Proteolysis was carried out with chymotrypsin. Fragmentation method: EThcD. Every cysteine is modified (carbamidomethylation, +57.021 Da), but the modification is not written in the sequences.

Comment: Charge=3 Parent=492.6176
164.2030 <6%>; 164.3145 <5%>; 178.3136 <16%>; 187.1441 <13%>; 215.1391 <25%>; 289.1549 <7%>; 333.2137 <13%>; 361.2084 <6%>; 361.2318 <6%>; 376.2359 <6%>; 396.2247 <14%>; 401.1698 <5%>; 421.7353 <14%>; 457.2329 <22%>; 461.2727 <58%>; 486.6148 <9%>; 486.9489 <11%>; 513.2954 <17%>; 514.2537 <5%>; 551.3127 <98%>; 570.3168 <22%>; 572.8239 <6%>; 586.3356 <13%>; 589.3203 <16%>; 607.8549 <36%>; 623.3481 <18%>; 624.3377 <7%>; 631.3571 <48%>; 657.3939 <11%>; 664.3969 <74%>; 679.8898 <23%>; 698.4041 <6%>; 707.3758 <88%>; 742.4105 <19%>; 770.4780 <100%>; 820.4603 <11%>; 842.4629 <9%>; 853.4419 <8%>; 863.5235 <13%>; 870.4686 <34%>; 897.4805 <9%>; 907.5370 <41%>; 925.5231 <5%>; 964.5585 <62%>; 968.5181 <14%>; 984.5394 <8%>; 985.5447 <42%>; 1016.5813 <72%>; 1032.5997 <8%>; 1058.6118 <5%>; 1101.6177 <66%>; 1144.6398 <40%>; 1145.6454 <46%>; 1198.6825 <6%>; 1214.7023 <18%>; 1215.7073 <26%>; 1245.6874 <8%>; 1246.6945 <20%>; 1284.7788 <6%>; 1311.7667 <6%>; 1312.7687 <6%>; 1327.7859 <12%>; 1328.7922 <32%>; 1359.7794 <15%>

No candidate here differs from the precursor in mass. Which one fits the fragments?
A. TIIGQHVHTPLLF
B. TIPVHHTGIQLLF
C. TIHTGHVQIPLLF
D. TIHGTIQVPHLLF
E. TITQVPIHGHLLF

E fits best.

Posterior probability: 0.99
Peak identities: 586.3356 -> y5, 1032.5997 -> y9, 631.3571 -> y11(2+), 376.2359 -> z3, 513.2954 -> z4, 570.3168 -> z5, 707.3758 -> z6, 820.4603 -> z7, 1016.5813 -> z9, 1144.6398 -> z10, 572.8239 -> z10(2+), 1245.6874 -> z11, 623.3481 -> z11(2+), 679.8898 -> z12(2+), 215.1391 -> b2, 333.2137 -> c3, 461.2727 -> c4, 657.3939 -> c6, 770.4780 -> c7, 907.5370 -> c8, 964.5585 -> c9, 1101.6177 -> c10, 551.3127 -> c10(2+), 1214.7023 -> c11, 607.8549 -> c11(2+), 1327.7859 -> c12, 664.3969 -> c12(2+), 1145.6454 -> z10+H, 1246.6945 -> z11+H, 1359.7794 -> z12+H, 187.1441 -> a2, 486.6148 -> prec-H2O(3+), 486.9489 -> prec-H2O(3+) isotope, 1215.7073 -> c11 isotope